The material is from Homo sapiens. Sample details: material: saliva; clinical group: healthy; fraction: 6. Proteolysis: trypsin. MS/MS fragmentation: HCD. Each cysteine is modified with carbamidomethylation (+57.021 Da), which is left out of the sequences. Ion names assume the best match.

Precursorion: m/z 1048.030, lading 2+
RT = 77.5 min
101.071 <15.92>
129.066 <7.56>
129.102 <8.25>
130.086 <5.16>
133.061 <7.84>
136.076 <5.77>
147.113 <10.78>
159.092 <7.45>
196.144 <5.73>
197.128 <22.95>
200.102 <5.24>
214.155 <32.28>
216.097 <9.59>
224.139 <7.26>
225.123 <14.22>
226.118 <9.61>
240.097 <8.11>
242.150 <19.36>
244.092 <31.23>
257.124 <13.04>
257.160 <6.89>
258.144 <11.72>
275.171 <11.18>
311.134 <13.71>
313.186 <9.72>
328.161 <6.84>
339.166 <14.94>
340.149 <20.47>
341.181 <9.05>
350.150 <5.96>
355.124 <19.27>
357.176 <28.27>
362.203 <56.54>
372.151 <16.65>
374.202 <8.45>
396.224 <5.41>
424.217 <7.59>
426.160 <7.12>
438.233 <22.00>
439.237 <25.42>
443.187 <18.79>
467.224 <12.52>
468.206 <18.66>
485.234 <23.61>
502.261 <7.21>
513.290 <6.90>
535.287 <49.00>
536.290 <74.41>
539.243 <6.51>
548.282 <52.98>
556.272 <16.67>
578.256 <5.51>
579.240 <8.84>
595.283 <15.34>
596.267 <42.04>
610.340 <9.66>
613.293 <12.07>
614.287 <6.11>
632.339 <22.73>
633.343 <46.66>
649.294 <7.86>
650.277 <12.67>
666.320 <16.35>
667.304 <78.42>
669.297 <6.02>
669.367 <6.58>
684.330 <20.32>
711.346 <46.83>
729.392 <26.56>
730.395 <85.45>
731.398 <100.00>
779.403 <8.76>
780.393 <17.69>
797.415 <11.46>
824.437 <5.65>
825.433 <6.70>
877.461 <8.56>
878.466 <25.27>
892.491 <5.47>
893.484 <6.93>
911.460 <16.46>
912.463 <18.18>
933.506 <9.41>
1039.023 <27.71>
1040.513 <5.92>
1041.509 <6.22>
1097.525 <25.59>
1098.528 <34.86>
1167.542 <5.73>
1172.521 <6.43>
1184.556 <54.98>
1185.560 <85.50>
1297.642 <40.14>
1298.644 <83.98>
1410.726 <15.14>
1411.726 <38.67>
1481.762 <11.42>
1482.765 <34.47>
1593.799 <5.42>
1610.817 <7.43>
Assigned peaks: 147.113 (y1), 275.171 (y2), 362.203 (y3), 548.282 (y4), 711.346 (y5), 824.437 (y6), 911.460 (y7), 1040.513 (y8), 1097.525 (y9), 1184.556 (y10), 1297.642 (y11), 1410.726 (y12), 1481.762 (y13), 242.150 (b2), 357.176 (b3), 485.234 (b4), 613.293 (b5), 684.330 (b6), 797.415 (b7), 129.102 (y1-H2O), 130.086 (y1-NH3), 257.160 (y2-H2O), 258.144 (y2-NH3), 224.139 (b2-H2O), 225.123 (b2-NH3), 339.166 (b3-H2O), 340.149 (b3-NH3), 467.224 (b4-H2O), 468.206 (b4-NH3), 595.283 (b5-H2O), 596.267 (b5-NH3), 666.320 (b6-H2O), 667.304 (b6-NH3), 779.403 (b7-H2O), 780.393 (b7-NH3), 892.491 (b8-H2O), 101.071 (a1), 214.155 (a2), 1039.023 (p-NH3²⁺), 200.102 (int QA), 216.097 (int SQ), 244.092 (int DQ), 257.124 (int QQ), 313.186 (int QAI), 328.161 (int QQA), 350.150 (int YW), 372.151 (int DQQ), 443.187 (int DQQA), 136.076 (imm(Y)), 159.092 (imm(W)), 825.433 (y6 iso1), 912.463 (y7 iso1), 1041.509 (y8 iso1), 1098.528 (y9 iso1), 1185.560 (y10 iso1), 1298.644 (y11 iso1), 1411.726 (y12 iso1), 1482.765 (y13 iso1)
Proposed peptide: QLDQQAIISGESIYWSQK as its M+1 isotope
P(correct): 90%
Other candidates: n/a
Chemical formula: C93H144N24O31; Cleavages seen: 16 of 17; Protein match: Alpha-2-macroglobulin-like protein 1 (A2ML1, A8K2U0); Location: 1159-1176; Taxon: Homo sapiens; Measured neutral mass: 2094.045 Da (M+1 peak)